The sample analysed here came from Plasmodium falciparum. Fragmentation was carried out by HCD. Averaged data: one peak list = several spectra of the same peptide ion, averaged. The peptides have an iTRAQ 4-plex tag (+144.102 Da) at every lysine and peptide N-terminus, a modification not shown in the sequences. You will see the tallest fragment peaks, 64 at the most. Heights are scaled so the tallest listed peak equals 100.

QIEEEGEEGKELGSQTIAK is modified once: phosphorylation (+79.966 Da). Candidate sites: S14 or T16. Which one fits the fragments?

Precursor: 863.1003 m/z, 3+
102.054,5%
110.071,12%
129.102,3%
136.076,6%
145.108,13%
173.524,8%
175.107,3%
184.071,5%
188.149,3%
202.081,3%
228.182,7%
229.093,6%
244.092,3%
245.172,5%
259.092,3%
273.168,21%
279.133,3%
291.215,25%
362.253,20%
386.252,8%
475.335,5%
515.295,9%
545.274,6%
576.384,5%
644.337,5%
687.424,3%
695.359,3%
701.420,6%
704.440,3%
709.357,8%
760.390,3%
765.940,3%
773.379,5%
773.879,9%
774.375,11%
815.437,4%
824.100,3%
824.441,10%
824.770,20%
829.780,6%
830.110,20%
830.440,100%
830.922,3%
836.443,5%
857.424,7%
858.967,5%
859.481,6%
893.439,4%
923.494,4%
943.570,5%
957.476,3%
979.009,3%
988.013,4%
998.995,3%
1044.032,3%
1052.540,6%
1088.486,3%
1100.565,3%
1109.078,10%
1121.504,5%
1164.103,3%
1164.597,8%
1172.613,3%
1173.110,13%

S14 carries the modification: QIEEEGEEGKELGS(+79.97)QTIAK. Ion(s) y4 at 576.384 and y5 at 704.440: match for S14, no match for T16.

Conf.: 0.99
Annotated peaks: {"imm(E)": 102.054, "whole tag": 145.108, "a1": 245.172, "int. EE": 259.092, "b1": 273.168, "y1": 291.215, "y2": 362.253, "b2": 386.252, "y3": 475.335, "b3": 515.295, "y4": 576.384, "b4": 644.337, "y11-H3PO4^2": 701.420, "y5": 704.440, "b10^2": 709.357, "y12-H3PO4^2": 765.940, "b5": 773.379, "b11^2": 773.879, "b11^2 isotope": 774.375, "prec-NH3^3": 857.424, "y14-H3PO4^2": 858.967, "y14-H3PO4^2 isotope": 859.481, "b14-H3PO4^2": 893.439, "y15-H3PO4^2": 923.494, "y8-H3PO4": 943.570, "b15-H3PO4^2": 957.476, "y16-H3PO4^2": 988.013, "y17-H3PO4^2": 1052.540, "b8": 1088.486, "y18-H3PO4^2": 1109.078}